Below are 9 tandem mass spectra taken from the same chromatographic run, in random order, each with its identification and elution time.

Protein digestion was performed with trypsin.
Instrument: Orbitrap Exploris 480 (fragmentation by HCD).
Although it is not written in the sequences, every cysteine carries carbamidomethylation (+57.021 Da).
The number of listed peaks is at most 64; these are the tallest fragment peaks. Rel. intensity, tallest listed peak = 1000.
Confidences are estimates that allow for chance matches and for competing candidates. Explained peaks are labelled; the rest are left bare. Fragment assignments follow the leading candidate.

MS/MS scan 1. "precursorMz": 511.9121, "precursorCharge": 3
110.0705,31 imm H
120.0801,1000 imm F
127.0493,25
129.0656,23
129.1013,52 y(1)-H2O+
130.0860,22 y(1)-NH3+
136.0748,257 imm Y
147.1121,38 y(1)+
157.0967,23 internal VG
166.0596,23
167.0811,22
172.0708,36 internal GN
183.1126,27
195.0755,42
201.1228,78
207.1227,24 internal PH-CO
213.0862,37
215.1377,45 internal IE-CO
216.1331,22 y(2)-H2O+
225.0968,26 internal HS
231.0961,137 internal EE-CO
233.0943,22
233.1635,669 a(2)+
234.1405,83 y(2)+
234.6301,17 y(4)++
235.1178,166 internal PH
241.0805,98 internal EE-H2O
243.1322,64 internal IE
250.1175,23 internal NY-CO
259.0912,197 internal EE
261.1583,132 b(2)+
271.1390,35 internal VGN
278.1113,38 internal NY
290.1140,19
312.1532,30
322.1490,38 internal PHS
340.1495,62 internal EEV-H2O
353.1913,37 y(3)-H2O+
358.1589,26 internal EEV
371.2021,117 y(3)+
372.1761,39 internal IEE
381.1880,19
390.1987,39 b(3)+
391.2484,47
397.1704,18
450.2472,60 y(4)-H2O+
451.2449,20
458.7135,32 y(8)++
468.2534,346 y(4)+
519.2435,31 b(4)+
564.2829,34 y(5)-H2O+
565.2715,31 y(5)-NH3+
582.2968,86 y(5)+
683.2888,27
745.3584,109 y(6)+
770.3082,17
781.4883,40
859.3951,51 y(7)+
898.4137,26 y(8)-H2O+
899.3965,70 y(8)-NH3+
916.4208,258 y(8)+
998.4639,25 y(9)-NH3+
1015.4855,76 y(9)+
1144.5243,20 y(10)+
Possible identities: {"FIEEVGNYNPHSK": "near certain"}
RT: 28.0 min

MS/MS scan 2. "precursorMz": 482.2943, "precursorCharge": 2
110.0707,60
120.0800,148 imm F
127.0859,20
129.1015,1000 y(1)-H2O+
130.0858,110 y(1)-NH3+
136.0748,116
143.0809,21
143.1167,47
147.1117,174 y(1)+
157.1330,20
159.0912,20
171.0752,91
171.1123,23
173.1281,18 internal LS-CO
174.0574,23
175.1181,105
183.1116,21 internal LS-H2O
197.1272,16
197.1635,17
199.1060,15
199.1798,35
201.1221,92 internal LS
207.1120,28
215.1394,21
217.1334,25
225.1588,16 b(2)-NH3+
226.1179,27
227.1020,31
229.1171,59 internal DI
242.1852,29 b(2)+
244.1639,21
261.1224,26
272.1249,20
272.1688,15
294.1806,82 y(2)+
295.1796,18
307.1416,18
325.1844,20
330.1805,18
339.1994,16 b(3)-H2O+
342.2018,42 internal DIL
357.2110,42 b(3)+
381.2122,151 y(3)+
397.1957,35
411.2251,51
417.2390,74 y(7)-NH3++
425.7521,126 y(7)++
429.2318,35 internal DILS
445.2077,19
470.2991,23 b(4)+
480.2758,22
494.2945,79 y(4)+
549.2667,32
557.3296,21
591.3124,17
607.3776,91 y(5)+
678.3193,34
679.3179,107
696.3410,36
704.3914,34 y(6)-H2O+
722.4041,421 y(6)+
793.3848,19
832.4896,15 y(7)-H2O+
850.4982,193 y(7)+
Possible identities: {"IKDILSFK": "near certain"}
RT: 35.7 min

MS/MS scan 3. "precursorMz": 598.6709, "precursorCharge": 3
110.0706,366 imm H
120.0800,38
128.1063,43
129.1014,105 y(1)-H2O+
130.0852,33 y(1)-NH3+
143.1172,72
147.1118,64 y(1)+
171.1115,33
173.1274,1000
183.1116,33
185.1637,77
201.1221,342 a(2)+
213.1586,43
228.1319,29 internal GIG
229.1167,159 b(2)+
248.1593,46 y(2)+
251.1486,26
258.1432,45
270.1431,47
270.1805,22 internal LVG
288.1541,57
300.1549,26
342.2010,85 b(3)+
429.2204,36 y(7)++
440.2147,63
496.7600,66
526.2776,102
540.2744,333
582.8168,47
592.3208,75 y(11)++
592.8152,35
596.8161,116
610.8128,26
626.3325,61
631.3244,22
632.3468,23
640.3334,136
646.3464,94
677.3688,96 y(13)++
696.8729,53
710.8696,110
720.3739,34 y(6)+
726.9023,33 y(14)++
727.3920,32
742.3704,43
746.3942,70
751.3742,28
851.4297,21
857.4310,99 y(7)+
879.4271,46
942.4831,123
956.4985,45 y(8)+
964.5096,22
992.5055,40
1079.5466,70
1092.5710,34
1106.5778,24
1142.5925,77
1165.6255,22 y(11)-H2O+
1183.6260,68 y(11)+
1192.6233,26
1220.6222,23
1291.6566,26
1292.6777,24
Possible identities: {"LDLVGIGGLVHEETLTK": "near certain"}
RT: 49.5 min

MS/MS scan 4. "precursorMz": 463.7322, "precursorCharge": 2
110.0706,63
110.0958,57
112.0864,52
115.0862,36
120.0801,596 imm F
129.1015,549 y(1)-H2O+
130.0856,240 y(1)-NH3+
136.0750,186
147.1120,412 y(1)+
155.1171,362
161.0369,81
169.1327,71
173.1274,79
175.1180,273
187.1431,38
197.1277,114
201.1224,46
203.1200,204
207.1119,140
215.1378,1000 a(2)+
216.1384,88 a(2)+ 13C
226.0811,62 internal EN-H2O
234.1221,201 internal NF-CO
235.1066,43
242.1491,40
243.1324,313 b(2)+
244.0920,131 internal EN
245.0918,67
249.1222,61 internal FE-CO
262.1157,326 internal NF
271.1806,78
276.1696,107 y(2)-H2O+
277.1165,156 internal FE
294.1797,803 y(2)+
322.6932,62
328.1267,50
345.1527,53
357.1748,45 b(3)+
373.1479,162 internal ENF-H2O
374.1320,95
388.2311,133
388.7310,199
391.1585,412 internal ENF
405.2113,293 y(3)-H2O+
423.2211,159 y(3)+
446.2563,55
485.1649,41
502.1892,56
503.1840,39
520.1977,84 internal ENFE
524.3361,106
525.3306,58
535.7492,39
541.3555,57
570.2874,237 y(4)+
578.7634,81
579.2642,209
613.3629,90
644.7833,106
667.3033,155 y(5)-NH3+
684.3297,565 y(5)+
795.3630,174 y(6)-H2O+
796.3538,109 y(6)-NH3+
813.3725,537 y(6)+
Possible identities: {"LENFEFK": "near certain"}
RT: 34.3 min

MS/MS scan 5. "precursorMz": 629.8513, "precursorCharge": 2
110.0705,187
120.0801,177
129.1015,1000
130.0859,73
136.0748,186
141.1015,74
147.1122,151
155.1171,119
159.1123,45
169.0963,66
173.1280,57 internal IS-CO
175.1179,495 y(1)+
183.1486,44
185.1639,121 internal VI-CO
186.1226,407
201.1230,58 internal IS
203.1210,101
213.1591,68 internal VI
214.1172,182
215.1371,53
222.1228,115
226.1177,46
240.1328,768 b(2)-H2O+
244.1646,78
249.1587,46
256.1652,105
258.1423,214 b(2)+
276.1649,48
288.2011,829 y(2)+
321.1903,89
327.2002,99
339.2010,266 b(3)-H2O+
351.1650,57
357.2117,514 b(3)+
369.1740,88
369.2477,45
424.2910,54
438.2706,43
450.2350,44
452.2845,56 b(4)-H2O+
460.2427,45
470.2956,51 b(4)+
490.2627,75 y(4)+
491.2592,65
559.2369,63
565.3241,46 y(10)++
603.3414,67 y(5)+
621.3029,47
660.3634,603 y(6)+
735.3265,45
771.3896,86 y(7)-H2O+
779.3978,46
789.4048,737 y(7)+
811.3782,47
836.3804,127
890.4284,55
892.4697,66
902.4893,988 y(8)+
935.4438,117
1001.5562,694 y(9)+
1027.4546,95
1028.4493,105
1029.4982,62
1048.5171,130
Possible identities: {"EKVIEGISDLR": "near certain"}
RT: 32.2 min

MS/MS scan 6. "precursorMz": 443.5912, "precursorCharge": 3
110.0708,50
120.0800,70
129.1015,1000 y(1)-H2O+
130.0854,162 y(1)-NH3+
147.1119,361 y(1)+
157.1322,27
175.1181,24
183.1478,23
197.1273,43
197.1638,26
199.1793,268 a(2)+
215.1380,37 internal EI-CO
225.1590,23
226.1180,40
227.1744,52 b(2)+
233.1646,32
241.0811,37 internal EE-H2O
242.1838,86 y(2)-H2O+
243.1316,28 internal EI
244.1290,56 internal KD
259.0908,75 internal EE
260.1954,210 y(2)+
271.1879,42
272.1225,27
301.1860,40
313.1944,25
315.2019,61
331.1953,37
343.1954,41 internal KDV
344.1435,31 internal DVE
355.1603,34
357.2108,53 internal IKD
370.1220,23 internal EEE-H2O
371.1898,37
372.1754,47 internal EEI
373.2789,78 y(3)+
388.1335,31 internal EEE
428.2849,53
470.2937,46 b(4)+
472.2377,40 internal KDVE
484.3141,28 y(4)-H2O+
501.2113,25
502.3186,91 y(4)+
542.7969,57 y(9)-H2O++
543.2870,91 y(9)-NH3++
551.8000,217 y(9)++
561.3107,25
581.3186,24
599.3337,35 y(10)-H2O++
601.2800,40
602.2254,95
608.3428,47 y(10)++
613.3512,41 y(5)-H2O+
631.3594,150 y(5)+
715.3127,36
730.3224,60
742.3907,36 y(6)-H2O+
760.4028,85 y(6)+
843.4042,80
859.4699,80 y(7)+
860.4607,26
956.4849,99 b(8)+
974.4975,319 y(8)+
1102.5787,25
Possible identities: {"IIKDVEEEILK": "near certain"}
RT: 37.2 min

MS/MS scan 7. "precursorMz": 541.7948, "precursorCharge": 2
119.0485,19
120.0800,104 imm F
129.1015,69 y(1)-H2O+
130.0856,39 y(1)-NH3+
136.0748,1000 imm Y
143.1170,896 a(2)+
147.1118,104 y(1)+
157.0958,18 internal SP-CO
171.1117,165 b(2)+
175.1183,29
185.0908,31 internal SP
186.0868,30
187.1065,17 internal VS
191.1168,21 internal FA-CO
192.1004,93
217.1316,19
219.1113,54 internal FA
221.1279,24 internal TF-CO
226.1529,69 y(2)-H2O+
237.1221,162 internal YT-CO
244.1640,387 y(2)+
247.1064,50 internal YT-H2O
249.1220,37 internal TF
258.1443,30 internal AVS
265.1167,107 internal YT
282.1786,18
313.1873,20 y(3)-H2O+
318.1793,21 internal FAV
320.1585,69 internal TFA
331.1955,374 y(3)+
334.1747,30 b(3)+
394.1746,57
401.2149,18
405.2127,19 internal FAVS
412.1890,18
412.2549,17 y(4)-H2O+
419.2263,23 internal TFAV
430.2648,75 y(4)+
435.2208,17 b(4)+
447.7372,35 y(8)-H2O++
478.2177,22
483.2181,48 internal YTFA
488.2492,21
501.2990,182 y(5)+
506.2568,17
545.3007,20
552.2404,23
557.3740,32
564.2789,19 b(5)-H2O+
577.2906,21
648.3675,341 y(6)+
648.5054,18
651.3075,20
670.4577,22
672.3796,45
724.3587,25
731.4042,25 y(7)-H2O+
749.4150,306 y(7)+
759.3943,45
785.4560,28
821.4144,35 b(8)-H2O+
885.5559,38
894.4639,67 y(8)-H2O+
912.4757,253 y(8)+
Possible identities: {"GIYTFAVSPK": "near certain"}
RT: 37.9 min

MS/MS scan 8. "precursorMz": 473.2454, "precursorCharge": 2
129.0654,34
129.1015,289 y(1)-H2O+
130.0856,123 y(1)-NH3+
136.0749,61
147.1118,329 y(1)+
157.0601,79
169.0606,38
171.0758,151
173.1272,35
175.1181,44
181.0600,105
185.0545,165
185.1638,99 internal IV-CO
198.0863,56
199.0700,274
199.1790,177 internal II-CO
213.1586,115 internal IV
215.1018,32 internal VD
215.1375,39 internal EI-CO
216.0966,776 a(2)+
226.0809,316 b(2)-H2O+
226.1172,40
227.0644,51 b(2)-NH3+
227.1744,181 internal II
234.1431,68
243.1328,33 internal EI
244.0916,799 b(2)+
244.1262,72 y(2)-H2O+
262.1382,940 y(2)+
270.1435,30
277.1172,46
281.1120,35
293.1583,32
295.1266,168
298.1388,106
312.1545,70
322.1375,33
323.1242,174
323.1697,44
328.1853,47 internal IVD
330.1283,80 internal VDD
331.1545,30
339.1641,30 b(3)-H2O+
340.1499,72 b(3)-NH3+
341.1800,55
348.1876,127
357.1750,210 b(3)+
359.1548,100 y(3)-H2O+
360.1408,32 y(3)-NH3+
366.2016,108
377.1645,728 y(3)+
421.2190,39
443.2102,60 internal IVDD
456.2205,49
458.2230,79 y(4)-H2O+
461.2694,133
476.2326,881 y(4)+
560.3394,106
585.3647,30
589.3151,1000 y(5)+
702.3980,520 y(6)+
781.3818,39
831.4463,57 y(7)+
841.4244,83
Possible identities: {"NEIIVDDK": "near certain"}
RT: 22.9 min

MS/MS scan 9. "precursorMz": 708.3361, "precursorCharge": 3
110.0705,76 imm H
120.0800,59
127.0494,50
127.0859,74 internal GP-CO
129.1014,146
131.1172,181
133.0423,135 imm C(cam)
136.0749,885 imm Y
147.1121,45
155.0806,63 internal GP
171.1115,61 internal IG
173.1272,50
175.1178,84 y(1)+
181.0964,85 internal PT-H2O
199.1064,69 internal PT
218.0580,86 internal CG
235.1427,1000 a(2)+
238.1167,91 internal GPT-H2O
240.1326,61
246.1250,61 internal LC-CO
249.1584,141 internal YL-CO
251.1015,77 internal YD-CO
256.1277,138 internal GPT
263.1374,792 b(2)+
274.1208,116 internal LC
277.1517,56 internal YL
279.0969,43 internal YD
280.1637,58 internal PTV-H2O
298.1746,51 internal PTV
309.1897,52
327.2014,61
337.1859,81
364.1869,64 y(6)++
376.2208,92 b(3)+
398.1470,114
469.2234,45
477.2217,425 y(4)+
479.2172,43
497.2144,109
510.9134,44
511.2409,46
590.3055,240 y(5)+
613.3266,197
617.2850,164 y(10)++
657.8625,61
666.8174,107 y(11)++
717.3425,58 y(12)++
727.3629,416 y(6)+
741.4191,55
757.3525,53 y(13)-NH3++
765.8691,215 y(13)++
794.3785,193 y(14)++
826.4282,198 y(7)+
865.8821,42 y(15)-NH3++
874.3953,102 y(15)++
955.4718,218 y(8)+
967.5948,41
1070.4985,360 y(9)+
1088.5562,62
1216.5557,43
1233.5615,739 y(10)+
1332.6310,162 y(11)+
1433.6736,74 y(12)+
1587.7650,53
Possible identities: {"VYLCGPTVYDEVHIGNMR": "near certain"}
RT: 43.7 min